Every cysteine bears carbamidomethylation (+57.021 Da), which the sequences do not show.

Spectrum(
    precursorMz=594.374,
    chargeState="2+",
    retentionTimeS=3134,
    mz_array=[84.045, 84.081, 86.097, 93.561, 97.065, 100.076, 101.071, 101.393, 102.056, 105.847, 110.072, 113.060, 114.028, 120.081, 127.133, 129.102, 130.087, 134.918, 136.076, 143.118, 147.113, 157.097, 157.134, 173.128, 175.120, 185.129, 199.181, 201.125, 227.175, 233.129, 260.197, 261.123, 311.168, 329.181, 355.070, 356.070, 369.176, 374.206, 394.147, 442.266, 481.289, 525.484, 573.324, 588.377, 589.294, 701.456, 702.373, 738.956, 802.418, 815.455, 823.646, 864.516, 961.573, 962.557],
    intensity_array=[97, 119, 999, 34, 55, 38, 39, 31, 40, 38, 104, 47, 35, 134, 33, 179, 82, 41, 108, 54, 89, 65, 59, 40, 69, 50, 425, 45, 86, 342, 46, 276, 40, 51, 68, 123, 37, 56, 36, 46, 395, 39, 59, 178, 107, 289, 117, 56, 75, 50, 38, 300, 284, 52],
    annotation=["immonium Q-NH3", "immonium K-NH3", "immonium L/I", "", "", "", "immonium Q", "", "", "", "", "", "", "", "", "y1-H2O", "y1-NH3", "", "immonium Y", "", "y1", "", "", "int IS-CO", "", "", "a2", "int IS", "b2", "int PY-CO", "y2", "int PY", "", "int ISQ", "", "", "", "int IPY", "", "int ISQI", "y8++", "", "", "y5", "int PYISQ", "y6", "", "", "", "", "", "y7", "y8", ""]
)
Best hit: LIPYISQIIK
Reliability: almost certain, 99%
Monoisotopic mass: 1186.7325 Da
Share of listed intensity explained: 73%
Bonds covered: 6 of 9
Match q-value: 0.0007
Organism: Pseudoramibacter alactolyticus
Precursor neutral mass: 1186.733 Da
Residues the ladder does not order: S6-I8

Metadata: Species in the dataset: Anaerostipes caccae and Pseudoramibacter alactolyticus. The sample: material: cells; time: mid-exponential phase. Protease for the digest: trypsin. Data were collected with HCD fragmentation on Q Exactive.